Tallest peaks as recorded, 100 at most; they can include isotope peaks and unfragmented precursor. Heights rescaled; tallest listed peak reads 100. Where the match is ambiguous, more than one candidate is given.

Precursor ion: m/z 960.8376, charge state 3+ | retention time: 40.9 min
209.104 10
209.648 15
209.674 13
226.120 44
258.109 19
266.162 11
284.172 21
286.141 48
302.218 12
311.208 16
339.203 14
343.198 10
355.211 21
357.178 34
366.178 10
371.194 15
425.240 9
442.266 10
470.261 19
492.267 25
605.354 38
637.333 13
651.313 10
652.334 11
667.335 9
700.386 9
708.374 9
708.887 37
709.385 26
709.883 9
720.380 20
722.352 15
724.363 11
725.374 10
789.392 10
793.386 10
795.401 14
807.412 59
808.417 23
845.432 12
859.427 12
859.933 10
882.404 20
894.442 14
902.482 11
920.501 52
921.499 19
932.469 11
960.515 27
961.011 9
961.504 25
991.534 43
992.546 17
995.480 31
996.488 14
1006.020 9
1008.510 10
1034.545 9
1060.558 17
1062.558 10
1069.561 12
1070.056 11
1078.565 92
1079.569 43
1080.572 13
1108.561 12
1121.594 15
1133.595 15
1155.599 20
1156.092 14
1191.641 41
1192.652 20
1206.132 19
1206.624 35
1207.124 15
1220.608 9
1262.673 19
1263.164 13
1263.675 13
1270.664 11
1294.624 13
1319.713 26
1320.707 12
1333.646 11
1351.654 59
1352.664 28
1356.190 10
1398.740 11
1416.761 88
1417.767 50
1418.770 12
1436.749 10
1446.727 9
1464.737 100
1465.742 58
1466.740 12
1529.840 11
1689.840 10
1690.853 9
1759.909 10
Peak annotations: y2 +HK 284.172, y3 +A 355.211, y4 +H 492.267, y5 +L 605.354, y6 +D 720.380, y7 +S 807.412, y8 +L 920.501, y9 +A 991.534, y10 +S 1078.565, y11 +L 1191.641, y12 +A 1262.673, y13 +G 1319.713, y14 +P 1416.761, y14^2+ 708.887, y15 +L 1529.840, y17 +DD 1759.909, y21^2+ 1069.561, y23^2+ +TA 1155.599, y24^2+ +T 1206.132, b3 +VAD 286.141, b4 +A 357.178, b5 +L 470.261, b11 1008.510, b12 +L 1121.594, b14 +DD 1351.654, b15 +L 1464.737, b18 +PGA 1689.840, b18^2+ 845.432, y2-H2O 266.162, y7-H2O 789.392, y8-H2O 902.482, y10-H2O 1060.558, y14-H2O 1398.740, b14-H2O 1333.646, b14-H2O^2+ 667.335, b15-H2O 1446.727, a5 442.266, a15 1436.749, HA internal 209.104, PGA internal 226.120, ADA internal 258.109, LPGA internal 339.203, ALSA internal 343.198, HLD internal 366.178, ADAL internal 371.194, y14^2+ 13C 709.385, y14^2+ 13C2 709.883, y7 13C 808.417, y8 13C 921.499, y9 13C 992.546, y21^2+ 13C 1070.056, y10 13C 1079.569, y10 13C2 1080.572, y23^2+ 13C 1156.092, y11 13C 1192.652, y24^2+ 13C 1206.624, y24^2+ 13C2 1207.124, y12 13C 1263.675, y13 13C 1320.707, b14 13C 1352.664, y14 13C 1417.767, y14 13C2 1418.770, b15 13C 1465.742, b15 13C2 1466.740, b18 13C 1690.853
Potential peptides:
- VADALTTAAGHLDDLPGALSALSDLHAHK - 99%
Mass error: +4.6 ppm | Intensity explained: 78% | Bond coverage: 21 of 28 | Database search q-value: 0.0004

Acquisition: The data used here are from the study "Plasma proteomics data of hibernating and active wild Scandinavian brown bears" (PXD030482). Origin (species): Ursus arctos arctos. Sample details: material: blood plasma (EDTA); extract: 50K MWCO filter permeate. Cleaved with trypsin. The mass spectrometer used was Q Exactive HF, with HCD as the fragmentation method.